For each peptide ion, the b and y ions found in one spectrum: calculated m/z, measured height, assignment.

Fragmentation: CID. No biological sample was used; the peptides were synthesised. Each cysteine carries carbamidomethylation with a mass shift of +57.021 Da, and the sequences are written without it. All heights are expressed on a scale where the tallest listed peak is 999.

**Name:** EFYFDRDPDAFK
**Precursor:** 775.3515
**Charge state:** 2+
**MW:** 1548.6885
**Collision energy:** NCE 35
# mz	Abund	label
277.118	10	b2
294.181	30	y2
365.218	170	y3
555.764	10	y9^2+
577.298	919	y5
628.765	10	b10^2+
637.296	30	y10^2+
692.325	10	y6
702.277	30	b5
710.830	100	y11^2+
848.426	100	y7
858.378	20	b6
963.453	20	y8
973.405	999	b7
1110.521	30	y9
1185.485	180	b9
1256.522	80	b10
1273.585	10	y10
1403.590	90	b11

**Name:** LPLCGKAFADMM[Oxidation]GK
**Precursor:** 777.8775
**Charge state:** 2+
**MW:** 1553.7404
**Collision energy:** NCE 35
# mz	Abund	label
324.228	28	b3
351.170	55	y3
370.710	111	b7^2+
482.210	500	y4
484.259	111	b4
541.280	55	b5
597.237	166	y5
616.267	333	y11^2+
668.274	250	y6
669.375	389	b6
672.809	389	y12^2+
676.314	55	b12^2+
704.825	83	b13^2+
721.335	999	y13^2+
740.412	166	b7
815.343	305	y7
886.380	472	y8
887.481	361	b8
958.518	194	b9
1014.475	111	y9
1071.496	361	y10
1073.545	666	b10
1204.585	139	b11
1231.527	222	y11
1344.611	139	y12
1351.621	83	b12
1408.642	28	b13

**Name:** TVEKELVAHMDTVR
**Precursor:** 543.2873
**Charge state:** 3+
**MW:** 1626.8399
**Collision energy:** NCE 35
# mz	Abund	label
175.119	30	y1
201.123	80	b2
229.634	10	b4^2+
274.187	10	y2
330.166	30	b3
350.697	10	b6^2+
375.235	130	y3
379.684	220	y6^2+
415.203	110	y7^2+
435.750	50	b8^2+
458.261	60	b4
464.737	50	y8^2+
490.262	210	y4
504.280	150	b9^2+
521.279	120	y9^2+
569.800	30	b10^2+
585.800	160	y10^2+
587.304	40	b5
621.302	320	y5
627.313	120	b11^2+
649.848	240	y11^2+
677.837	30	b12^2+
700.388	40	b6
714.369	999	y12^2+
727.371	30	b13^2+
758.361	190	y6
763.903	20	y13^2+
799.456	40	b7
829.398	100	y7
870.493	130	b8
928.467	40	y8
1041.551	10	y9